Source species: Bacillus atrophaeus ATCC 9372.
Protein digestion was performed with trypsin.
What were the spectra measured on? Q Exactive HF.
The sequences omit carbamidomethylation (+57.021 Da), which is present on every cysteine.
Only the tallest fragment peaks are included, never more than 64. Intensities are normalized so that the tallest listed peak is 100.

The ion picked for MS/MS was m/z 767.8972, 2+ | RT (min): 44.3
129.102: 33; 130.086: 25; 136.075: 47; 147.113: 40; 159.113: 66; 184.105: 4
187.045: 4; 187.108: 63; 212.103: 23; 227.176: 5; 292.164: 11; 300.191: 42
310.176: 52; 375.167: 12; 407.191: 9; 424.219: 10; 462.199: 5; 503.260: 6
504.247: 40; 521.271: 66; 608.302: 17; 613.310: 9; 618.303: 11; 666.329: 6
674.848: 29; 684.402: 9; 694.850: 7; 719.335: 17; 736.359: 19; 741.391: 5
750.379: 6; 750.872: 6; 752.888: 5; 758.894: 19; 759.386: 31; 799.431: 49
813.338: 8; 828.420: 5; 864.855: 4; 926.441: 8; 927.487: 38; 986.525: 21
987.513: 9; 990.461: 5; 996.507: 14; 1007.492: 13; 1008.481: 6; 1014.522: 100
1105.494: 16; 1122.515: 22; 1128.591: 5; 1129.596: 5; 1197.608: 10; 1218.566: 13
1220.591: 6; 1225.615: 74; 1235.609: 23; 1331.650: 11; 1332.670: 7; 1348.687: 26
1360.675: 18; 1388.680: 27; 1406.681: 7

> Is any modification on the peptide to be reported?
No reportable modification.

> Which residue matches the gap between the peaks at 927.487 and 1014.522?
A residue mass of 87.032, that of serine (S), matches the observed gap of 87.035.

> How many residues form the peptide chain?
It contains 13 residues.

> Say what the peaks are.
m/z 129.102: y1-H2O
m/z 130.086: y1-NH3
m/z 136.075: imm. Y
m/z 147.113: y1
m/z 159.113: a2
m/z 187.108: b2
m/z 212.103: int PN
m/z 227.176: int LI
m/z 292.164: y2-H2O
m/z 300.191: b3
m/z 310.176: y2
m/z 375.167: int PNY
m/z 407.191: y3-NH3
m/z 424.219: y3
m/z 462.199: int SPNY
m/z 503.260: y4-H2O
m/z 504.247: y8++
m/z 521.271: y4
m/z 608.302: y5
m/z 613.310: b11++
m/z 618.303: y10++
m/z 666.329: y11-NH3++
m/z 674.848: y11++
m/z 684.402: b6
m/z 694.850: b12++
m/z 719.335: y6-NH3
m/z 736.359: y6
m/z 758.894: precursor-H2O++
m/z 759.386: precursor-NH3++
m/z 799.431: b7
m/z 927.487: b8
m/z 986.525: a9
m/z 990.461: y8-NH3
m/z 996.507: b9-H2O
m/z 1007.492: y8
m/z 1014.522: b9
m/z 1105.494: y9-NH3
m/z 1122.515: y9
m/z 1218.566: y10-NH3
m/z 1225.615: b11
m/z 1235.609: y10
m/z 1331.650: y11-NH3
m/z 1348.687: y11
m/z 1388.680: b12

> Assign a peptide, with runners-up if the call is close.
SVLIDRDQSPNYK [very high, 99%]

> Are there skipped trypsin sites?
Total missed: 1 (after R6).

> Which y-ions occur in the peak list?
y1, y2, y3, y4, y5, y6, y8, y9, y10 and y11.

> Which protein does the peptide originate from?
3-hydroxyisobutyryl-CoA hydrolase (BATR1942_02830, A0ABN3Z7M7), residues 317 to 329.

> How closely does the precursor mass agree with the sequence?
m/z (calc) = 767.8966; error = +0.7 ppm.